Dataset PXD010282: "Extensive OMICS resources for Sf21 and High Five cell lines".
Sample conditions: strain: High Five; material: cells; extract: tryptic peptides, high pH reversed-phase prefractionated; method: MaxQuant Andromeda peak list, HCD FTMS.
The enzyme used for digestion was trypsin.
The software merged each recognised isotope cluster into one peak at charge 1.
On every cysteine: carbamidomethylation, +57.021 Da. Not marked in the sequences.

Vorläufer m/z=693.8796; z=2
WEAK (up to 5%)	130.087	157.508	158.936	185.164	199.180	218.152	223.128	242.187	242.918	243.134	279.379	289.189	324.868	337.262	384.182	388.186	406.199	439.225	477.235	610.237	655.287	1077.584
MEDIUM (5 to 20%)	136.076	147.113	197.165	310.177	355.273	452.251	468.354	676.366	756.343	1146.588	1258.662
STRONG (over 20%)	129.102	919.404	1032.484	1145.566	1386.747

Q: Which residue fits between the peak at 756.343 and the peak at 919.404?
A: The difference is 163.061, which corresponds to tyrosine (Y), residue mass 163.063.

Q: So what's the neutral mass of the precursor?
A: M = (m/z − 1.00728) × 2 = 1385.745 Da.

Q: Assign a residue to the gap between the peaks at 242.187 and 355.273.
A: The peaks are 113.086 apart, matching leucine or isoleucine (L/I) with residue mass 113.084.

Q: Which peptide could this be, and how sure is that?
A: KLILYTTDEYK (very high)

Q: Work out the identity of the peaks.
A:
* 1386.747 = precursor
* 919.404 = y7
* 129.102 = y1-H2O
* 1032.484 = y8
* 1145.566 = y9
* 1258.662 = y10
* 756.343 = y6
* 147.113 = y1
* 136.076 = imm Y
* 310.177 = y2
* 468.354 = b4
* 355.273 = b3
* 242.187 = b2
* 439.225 = y3
* 655.287 = y5
* 1077.584 = b9
* 337.262 = b3-H2O
* 130.087 = y1-NH3

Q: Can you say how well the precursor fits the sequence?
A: Taking 693.8794 as the calculated m/z, the error equals +0.3 ppm.

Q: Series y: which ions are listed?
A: y1, y2, y3, y5, y6, y7, y8, y9 and y10.

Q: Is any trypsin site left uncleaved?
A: No cut occurred after K1, so the count is 1.